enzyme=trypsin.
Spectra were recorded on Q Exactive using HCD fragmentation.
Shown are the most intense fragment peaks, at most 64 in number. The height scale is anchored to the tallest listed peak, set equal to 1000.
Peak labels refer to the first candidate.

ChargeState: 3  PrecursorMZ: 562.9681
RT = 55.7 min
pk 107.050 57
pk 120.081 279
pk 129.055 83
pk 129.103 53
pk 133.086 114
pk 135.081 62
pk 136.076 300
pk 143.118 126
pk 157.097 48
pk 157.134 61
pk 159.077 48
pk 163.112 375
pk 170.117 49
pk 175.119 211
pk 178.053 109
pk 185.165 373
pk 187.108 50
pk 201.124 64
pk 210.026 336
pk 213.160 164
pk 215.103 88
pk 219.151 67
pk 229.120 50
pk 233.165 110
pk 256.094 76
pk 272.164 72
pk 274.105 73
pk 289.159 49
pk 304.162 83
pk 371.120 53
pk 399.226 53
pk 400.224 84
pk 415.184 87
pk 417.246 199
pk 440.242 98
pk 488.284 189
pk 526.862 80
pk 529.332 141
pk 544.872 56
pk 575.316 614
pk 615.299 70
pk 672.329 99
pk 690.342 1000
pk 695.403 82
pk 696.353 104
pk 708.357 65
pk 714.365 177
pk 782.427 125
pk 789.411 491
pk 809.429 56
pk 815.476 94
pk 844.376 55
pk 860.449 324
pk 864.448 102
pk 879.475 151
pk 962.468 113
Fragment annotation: 159.08 int SA | 175.12 y1 | 185.17 a2 | 187.11 int VD-CO | 201.12 int SL | 213.16 b2 | 215.10 int VD | 229.12 int LD | 256.09 int ADS-H2O | 274.11 int ADS | 304.16 y2 | 399.23 int LAVD | 400.22 y3-NH3 | 415.18 int LDAD | 417.25 y3 | 488.28 y4 | 575.32 y5 | 615.30 y12-NH3++ | 672.33 y6-H2O | 690.34 y6 | 696.35 b7-H2O | 714.37 b7 | 789.41 y7 | 860.45 y8
Candidate: VLLDADSLAVDSALER
Estimated confidence: 0.99
Formula: C72H123N19O27
Calculated mass: 1685.8836 Da
Explained intensity: 57%
Cleavages seen: 10 of 15
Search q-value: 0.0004
Residues whose order the peaks leave open: V1-L2, L3-S7